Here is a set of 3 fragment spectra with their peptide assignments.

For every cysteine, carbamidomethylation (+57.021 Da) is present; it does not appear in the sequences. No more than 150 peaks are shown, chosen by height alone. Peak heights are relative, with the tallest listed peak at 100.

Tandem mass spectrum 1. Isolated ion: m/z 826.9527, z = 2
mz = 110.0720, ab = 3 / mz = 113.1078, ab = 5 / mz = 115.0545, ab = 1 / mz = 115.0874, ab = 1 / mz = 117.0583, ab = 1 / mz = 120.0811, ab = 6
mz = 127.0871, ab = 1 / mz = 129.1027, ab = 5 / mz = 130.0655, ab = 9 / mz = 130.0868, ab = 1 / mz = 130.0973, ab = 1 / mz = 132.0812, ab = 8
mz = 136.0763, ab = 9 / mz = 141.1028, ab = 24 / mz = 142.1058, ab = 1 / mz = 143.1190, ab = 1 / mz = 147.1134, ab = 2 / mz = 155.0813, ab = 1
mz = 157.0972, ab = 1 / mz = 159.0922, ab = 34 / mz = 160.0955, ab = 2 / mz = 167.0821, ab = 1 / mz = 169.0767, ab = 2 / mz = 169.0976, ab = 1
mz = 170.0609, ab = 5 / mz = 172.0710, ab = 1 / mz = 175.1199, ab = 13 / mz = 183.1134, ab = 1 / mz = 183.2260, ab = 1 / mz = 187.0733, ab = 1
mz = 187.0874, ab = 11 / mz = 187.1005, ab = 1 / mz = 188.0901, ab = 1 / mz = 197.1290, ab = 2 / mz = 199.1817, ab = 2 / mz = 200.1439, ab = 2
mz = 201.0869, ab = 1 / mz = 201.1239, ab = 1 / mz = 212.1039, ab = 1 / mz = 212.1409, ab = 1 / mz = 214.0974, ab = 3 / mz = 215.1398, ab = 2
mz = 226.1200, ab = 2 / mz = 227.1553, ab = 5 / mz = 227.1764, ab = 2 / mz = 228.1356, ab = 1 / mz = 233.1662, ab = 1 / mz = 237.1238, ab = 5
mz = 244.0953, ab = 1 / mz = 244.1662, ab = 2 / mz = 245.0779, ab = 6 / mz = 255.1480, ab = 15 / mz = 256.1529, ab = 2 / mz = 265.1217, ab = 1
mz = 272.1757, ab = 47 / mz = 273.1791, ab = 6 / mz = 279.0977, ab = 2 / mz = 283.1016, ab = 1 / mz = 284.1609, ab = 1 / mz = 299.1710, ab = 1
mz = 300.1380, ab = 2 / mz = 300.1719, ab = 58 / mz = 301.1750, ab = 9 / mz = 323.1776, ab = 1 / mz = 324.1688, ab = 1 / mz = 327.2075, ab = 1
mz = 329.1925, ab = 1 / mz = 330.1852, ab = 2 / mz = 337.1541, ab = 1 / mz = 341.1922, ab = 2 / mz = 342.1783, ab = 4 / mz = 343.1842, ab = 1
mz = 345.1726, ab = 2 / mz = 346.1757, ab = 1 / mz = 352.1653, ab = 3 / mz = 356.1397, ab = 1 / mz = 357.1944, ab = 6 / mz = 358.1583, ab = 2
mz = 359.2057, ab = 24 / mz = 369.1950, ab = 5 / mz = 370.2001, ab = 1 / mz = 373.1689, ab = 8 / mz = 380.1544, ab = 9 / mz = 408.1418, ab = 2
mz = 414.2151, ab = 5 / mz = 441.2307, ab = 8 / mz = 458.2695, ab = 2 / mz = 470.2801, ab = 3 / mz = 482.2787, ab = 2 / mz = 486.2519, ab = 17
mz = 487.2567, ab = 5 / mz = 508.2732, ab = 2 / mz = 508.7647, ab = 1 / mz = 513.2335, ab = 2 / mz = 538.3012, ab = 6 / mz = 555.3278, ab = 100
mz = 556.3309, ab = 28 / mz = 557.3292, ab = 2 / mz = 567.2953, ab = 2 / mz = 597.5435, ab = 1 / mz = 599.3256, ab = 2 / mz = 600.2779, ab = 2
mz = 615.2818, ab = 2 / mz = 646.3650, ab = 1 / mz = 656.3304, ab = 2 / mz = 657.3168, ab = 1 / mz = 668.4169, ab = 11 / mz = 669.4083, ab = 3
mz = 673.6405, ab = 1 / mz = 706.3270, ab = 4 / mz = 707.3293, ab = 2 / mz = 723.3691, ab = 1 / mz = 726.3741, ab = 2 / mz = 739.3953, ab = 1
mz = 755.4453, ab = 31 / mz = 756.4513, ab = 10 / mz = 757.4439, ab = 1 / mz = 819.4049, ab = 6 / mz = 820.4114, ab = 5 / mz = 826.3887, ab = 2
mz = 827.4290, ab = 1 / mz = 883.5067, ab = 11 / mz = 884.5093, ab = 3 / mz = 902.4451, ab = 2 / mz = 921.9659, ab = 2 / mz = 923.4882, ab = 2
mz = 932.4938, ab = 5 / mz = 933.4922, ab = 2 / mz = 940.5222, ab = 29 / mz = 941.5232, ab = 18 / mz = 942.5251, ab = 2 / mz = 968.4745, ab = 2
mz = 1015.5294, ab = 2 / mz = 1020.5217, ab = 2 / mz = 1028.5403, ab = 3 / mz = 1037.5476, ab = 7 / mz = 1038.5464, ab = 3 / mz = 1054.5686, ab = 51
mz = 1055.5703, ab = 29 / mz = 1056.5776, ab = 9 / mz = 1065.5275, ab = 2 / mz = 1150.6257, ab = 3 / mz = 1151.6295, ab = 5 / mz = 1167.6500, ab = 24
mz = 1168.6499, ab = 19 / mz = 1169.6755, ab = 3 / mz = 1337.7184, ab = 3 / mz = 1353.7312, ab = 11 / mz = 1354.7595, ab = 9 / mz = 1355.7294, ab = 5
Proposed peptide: IWWLNGQSLPVSPR, firm
Mods: none; Formula: C78H117N21O19
Peak labels: 159.0922 = W immonium | 160.0955 = W immonium M+1 | 172.0710 = int. NG | 175.1199 = y1 | 183.1134 = int. SL-H2O | 197.1290 = int. PV | 201.1239 = int. SL | 228.1356 = int. LN | 255.1480 = y2-NH3 | 256.1529 = y2-NH3 M+1 | 272.1757 = y2 | 273.1791 = y2 M+1 | 284.1609 = int. PVS | 300.1719 = b2 | 301.1750 = b2 M+1 | 341.1922 = y3-H2O | 342.1783 = y3-NH3 | 343.1842 = y3-NH3 M+1 | 345.1726 = int. WW-CO | 359.2057 = y3 | 373.1689 = int. WW | 414.2151 = int. WLN | 458.2695 = y4 | 486.2519 = b3 | 487.2567 = b3 M+1 | 538.3012 = y5-NH3 | 555.3278 = y5 | 556.3309 = y5 M+1 | 557.3292 = y5 M+2 | 668.4169 = y6 | 755.4453 = y7 | 756.4513 = y7 M+1 | 883.5067 = y8 | 884.5093 = y8 M+1 | 940.5222 = y9 | 941.5232 = y9 M+1 | 942.5251 = y9 M+2 | 968.4745 = b8-NH3 | 1037.5476 = y10-NH3 | 1038.5464 = y10-NH3 M+1 | 1054.5686 = y10 | 1055.5703 = y10 M+1 | 1056.5776 = y10 M+2 | 1150.6257 = y11-NH3 | 1167.6500 = y11 | 1168.6499 = y11 M+1 | 1353.7312 = y12

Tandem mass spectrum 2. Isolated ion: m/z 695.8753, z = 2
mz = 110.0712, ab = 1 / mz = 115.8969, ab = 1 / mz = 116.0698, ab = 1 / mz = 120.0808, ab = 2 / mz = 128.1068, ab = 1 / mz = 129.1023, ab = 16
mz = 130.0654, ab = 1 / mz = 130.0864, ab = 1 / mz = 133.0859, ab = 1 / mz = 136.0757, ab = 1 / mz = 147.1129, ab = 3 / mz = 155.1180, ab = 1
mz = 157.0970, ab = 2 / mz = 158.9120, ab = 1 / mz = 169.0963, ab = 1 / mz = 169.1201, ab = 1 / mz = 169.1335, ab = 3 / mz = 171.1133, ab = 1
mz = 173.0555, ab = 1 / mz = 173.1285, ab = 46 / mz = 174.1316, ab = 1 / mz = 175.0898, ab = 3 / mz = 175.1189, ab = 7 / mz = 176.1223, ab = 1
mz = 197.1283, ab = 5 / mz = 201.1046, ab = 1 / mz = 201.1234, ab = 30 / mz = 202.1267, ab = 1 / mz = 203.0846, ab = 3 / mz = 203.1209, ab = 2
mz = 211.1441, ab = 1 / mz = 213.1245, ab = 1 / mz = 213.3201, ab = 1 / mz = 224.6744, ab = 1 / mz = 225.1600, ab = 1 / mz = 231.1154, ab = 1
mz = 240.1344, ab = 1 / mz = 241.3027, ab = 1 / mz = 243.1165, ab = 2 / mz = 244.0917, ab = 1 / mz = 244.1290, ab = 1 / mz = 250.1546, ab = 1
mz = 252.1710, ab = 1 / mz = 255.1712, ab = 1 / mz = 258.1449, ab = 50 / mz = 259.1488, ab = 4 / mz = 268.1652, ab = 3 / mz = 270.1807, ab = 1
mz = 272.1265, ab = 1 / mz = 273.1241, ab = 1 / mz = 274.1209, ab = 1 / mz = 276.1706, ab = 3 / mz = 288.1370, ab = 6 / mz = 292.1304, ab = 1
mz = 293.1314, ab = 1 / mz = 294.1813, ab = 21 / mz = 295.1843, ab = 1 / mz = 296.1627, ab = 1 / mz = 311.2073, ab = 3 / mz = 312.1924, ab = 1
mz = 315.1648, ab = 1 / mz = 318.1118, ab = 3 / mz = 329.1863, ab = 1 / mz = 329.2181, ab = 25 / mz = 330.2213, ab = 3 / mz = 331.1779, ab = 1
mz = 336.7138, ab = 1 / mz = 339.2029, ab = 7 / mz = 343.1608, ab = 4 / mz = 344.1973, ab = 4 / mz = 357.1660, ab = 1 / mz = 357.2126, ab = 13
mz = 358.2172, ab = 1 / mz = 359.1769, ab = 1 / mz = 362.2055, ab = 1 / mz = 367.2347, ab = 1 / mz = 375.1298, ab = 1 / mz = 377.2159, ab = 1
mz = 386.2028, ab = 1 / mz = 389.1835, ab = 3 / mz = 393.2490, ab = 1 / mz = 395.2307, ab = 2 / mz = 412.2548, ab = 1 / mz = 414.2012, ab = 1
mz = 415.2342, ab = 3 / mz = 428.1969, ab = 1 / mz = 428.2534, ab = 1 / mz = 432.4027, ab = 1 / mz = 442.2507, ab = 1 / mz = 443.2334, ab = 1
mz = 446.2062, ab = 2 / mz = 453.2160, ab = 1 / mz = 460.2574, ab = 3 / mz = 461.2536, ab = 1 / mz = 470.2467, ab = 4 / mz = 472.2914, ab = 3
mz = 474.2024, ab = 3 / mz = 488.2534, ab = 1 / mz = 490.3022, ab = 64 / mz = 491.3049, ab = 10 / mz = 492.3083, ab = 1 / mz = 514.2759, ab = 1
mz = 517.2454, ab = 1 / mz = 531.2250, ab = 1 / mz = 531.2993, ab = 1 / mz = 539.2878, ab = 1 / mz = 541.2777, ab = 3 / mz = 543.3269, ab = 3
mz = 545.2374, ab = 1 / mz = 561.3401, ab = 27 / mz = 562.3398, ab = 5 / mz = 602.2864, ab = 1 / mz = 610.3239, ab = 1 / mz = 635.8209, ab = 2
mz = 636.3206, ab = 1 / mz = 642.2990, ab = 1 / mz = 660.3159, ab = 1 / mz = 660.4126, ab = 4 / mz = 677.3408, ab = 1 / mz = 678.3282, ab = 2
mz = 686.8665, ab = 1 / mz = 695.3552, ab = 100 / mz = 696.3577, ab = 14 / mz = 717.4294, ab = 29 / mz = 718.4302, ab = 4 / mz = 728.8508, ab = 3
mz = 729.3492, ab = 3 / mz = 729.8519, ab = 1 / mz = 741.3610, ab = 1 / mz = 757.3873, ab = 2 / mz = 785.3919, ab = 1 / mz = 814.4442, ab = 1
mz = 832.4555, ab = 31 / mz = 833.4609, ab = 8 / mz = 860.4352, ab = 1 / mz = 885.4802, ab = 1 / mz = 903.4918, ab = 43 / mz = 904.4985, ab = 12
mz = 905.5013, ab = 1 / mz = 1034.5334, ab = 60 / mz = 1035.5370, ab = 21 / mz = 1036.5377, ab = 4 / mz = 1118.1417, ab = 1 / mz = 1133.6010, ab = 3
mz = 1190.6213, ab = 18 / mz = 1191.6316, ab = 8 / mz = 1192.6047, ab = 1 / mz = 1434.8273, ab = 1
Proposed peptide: SLGVMADGVAPVFK, firm
Mods: none; Formula: C63H103N15O18S; Organism: Homo sapiens
Peak labels: 120.0808 = F immonium | 129.1023 = y1-H2O | 130.0864 = y1-NH3 | 147.1129 = y1 | 157.0970 = int. GV | 169.0963 = int. AP | 169.1335 = int. PV-CO | 171.1133 = int. LG | 173.0555 = int. DG | 173.1285 = a2 | 174.1316 = a2 M+1 | 175.0898 = int. MA-CO | 197.1283 = int. PV | 201.1234 = b2 | 202.1267 = b2 M+1 | 203.0846 = int. MA | 203.1209 = int. VM-CO | 231.1154 = int. VM | 240.1344 = b3-H2O | 244.0917 = int. ADG | 258.1449 = b3 | 259.1488 = b3 M+1 | 268.1652 = int. VAP | 270.1807 = int. LGV | 272.1265 = int. DGV | 276.1706 = y2-H2O | 288.1370 = int. GVM | 294.1813 = y2 | 295.1843 = y2 M+1 | 318.1118 = int. MAD | 329.2181 = a4 | 330.2213 = a4 M+1 | 339.2029 = b4-H2O | 343.1608 = int. ADGV | 344.1973 = int. PVF | 357.2126 = b4 | 358.2172 = b4 M+1 | 359.1769 = int. GVMA | 367.2347 = int. VAPV | 393.2490 = y3 | 415.2342 = int. APVF | 460.2574 = a5 | 470.2467 = b5-H2O | 472.2914 = y4-H2O | 488.2534 = b5 | 490.3022 = y4 | 491.3049 = y4 M+1 | 492.3083 = y4 M+2 | 541.2777 = b6-H2O | 561.3401 = y5 | 562.3398 = y5 M+1 | 660.4126 = y6 | 686.8665 = parent-H2O^2 | 717.4294 = y7 | 718.4302 = y7 M+1 | 814.4442 = y8-H2O | 832.4555 = y8 | 833.4609 = y8 M+1 | 885.4802 = y9-H2O | 903.4918 = y9 | 904.4985 = y9 M+1 | 905.5013 = y9 M+2 | 1034.5334 = y10 | 1035.5370 = y10 M+1 | 1036.5377 = y10 M+2 | 1133.6010 = y11 | 1190.6213 = y12 | 1191.6316 = y12 M+1

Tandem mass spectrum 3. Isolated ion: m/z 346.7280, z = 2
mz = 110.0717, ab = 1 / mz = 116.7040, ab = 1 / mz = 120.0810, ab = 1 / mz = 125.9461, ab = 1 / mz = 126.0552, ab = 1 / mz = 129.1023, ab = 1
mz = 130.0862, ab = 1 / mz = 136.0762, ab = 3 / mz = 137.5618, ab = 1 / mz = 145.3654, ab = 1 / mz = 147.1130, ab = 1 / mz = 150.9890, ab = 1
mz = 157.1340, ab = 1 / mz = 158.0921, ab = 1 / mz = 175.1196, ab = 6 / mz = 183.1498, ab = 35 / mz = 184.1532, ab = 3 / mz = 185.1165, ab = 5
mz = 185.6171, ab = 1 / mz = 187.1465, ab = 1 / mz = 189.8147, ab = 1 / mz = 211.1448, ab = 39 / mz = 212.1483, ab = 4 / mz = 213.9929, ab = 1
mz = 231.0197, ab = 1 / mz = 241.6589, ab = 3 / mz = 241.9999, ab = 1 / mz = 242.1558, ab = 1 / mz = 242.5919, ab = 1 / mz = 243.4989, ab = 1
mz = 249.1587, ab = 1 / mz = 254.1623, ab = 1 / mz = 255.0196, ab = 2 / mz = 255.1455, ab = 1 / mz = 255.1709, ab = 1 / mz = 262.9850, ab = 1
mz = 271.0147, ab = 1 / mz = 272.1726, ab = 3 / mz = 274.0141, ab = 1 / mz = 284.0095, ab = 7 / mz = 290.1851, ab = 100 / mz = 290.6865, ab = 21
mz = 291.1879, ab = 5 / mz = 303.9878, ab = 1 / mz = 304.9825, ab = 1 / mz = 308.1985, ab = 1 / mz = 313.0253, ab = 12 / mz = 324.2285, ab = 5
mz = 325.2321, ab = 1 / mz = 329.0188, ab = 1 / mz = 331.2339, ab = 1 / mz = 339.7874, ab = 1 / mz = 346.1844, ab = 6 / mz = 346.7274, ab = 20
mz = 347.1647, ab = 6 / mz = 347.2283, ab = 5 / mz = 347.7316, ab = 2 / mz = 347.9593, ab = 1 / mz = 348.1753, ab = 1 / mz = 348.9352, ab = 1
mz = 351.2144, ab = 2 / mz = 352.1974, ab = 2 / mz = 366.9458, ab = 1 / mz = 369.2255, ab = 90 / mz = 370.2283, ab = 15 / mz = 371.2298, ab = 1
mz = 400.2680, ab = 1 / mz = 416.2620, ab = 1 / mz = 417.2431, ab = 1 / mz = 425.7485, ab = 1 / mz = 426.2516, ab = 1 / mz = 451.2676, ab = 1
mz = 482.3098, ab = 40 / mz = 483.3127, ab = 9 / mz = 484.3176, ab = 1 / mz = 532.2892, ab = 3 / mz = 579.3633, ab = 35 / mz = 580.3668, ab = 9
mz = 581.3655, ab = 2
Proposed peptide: LPLPPR, firm
Mods: none; Formula: C33H57N9O7
Peak labels: 158.0921 = y1-NH3 | 175.1196 = y1 | 183.1498 = a2 | 184.1532 = a2 M+1 | 211.1448 = b2 | 212.1483 = b2 M+1 | 241.6589 = y4^2 | 254.1623 = y2-H2O | 255.1455 = y2-NH3 | 272.1726 = y2 | 290.1851 = y5^2 | 290.6865 = y5^2 M+1 | 291.1879 = y5^2 M+2 | 308.1985 = int. PLP | 324.2285 = b3 | 325.2321 = b3 M+1 | 346.7274 = parent^2 | 347.2283 = parent^2 M+1 | 347.7316 = parent^2 M+2 | 351.2144 = y3-H2O | 352.1974 = y3-NH3 | 369.2255 = y3 | 370.2283 = y3 M+1 | 371.2298 = y3 M+2 | 482.3098 = y4 | 483.3127 = y4 M+1 | 484.3176 = y4 M+2 | 579.3633 = y5 | 580.3668 = y5 M+1 | 581.3655 = y5 M+2

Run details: Species sampled: Homo sapiens. Fragmentation used: HCD.